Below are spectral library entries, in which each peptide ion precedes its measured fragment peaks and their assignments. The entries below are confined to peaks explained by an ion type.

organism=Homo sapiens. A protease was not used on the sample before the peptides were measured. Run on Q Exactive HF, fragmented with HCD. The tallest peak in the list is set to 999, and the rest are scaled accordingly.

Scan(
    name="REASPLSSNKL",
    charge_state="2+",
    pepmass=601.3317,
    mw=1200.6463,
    mz=np.array([84.05,84.08,86.10,87.06,102.06,112.09,132.10,260.20,269.13,271.14,286.15,444.22,527.27,592.82,626.37,654.36,713.40,723.38,741.39,800.43,810.41,828.42,914.47,942.47]),
    int=np.array([72,999,291,152,67,124,76,297,148,94,191,219,102,672,180,455,93,98,265,69,107,241,74,376]),
    ion=["imm(E-H2O)","imm(K-NH3)","imm(L/I)","imm(N)","imm(E)","imm(R-NH3)","y1","y2","b2-NH3","b5++","b2","b4","b10-NH3++","precursor-NH3++","a6","b6","a7","b7-H2O","b7","a8","b8-H2O","b8","a9","b9"]
)
How sure: 0.99

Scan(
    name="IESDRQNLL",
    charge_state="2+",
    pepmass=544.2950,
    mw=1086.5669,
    mz=np.array([84.05,86.10,87.06,101.07,102.06,132.10,215.14,243.13,245.19,359.17,413.20,422.20,643.39,729.35,758.41,815.40,828.42,843.40,845.45,928.49,956.48,974.49]),
    int=np.array([30,999,25,20,68,77,319,182,30,19,19,42,20,15,23,31,29,154,283,25,38,106]),
    ion=["imm(E-H2O)","imm(L/I)","imm(N)","imm(Q)","imm(E)","y1","a2","b2","y2","int. SDR","b7-H2O++","b7++","y5","b6","y6","a7","y7-NH3","b7","y7","a8","b8","y8"]
)
How sure: 0.99

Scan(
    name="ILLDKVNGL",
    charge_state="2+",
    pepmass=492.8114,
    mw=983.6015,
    mz=np.array([72.08,84.08,86.10,132.10,171.11,189.12,199.18,201.12,227.18,229.12,244.13,343.20,357.22,456.28,470.30,530.33,627.35,628.34,645.36,740.43,741.42,758.44,854.50,871.53]),
    int=np.array([90,50,999,82,13,25,497,16,194,14,34,16,40,90,13,25,18,12,64,20,44,165,12,44]),
    ion=["imm(V)","imm(K-NH3)","imm(L/I)","y1","y2-H2O","y2","a2","int. LD-CO","b2","int. LD","int. DK","int. DKV","int. LDK","int. LDKV","int. LLDK","y5","y6-H2O","y6-NH3","y6","y7-H2O","y7-NH3","y7","y8-NH3","y8"]
)
How sure: 0.99